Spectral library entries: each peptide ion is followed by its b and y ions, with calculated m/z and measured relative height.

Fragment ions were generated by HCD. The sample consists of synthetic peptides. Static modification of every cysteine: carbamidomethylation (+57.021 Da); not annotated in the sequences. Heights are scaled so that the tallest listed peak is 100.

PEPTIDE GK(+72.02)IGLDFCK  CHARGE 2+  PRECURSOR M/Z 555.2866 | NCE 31
147.113	8	y1
258.145	100	b2
307.143	1	y2
371.229	8	b3
428.250	3	b4
656.361	1	b6
739.344	13	y6
803.430	1	b7

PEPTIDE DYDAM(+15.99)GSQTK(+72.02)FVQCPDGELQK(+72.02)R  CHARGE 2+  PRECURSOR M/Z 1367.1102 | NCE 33
175.119	33	y1
394.124	22	b3
465.162	27	b4
503.294	28	y3
616.378	28	y4
802.442	100	y6
1014.521	98	y8

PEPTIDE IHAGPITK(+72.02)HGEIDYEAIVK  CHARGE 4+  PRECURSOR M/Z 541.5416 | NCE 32
147.113	58	y1
215.655	3	y4^2
238.634	14	b5^2
246.181	63	y2
251.150	100	b2
322.187	37	b3
345.700	2	b7^2
359.265	24	y3
361.708	10	y6^2
379.209	39	b4
419.221	3	y7^2
430.302	96	y4
475.763	2	y8^2
476.262	21	b5
481.253	7	b13^3
514.288	10	b9^2
542.799	10	b10^2
559.345	49	y5
589.346	12	b6
607.320	92	b11^2
637.325	6	y11^2
638.339	1	y17^3
663.862	11	b12^2
690.393	6	b7
721.375	91	b13^2
722.408	71	y6
787.907	8	y13^2
802.907	7	b14^2
837.435	23	y7
867.428	14	b15^2
890.509	1	b8
902.947	11	b16^2
950.519	2	y8
959.489	2	b17^2
1027.568	1	b9
1079.562	2	y9
1136.583	5	y10
1213.632	1	b11
1273.642	1	y11
1441.743	2	b13

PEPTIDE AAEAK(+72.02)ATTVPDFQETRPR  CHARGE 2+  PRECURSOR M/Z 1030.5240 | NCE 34
143.081	24	b2
175.119	28	y1
272.124	39	b3
272.172	32	y2
343.161	33	b4
529.320	20	y4
543.277	48	b5
573.289	13	y9^2
614.314	28	b6
658.363	8	y5
673.347	7	y11^2
715.362	9	b7
723.870	9	y12^2
759.389	11	y13^2
859.447	10	y14^2
894.966	19	y15^2
915.478	16	b9
933.490	100	y7
1127.558	14	b11
1145.570	68	y9
1244.638	8	y10
1345.686	15	y11
1446.734	13	y12
1517.771	14	y13
1788.876	9	b16
1788.924	9	y15

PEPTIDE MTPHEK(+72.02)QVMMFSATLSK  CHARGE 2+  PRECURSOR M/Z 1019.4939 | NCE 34
147.113	45	y1
233.095	15	b2
234.145	100	y2
347.229	44	y3
448.277	40	y4
467.207	14	b4
512.250	18	b8^2
519.314	23	y5
577.770	9	b9^2
596.250	16	b5
606.346	39	y6
643.291	10	b10^2
753.414	29	y7
796.366	17	b6
854.923	30	y14^2
884.455	26	y8
903.450	55	y15^2
924.424	21	b7
1015.495	25	y9
1023.493	44	b8
1154.533	44	b9
1242.622	22	y11
1285.574	21	b10
1442.738	37	y12
1571.781	22	y13

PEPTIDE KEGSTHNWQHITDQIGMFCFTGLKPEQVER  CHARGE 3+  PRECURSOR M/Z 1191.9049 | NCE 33
175.119	19	y1
258.145	4	b2
531.289	12	y4
578.820	6	y10^2
652.354	6	y11^2
757.384	100	y6
885.479	34	y7
998.563	6	y8
1020.506	7	y17^2
1055.584	39	y9
1128.543	12	y19^2
1156.632	30	y10
1303.700	17	y11
1463.731	26	y12
1610.800	11	y13
1798.861	13	y15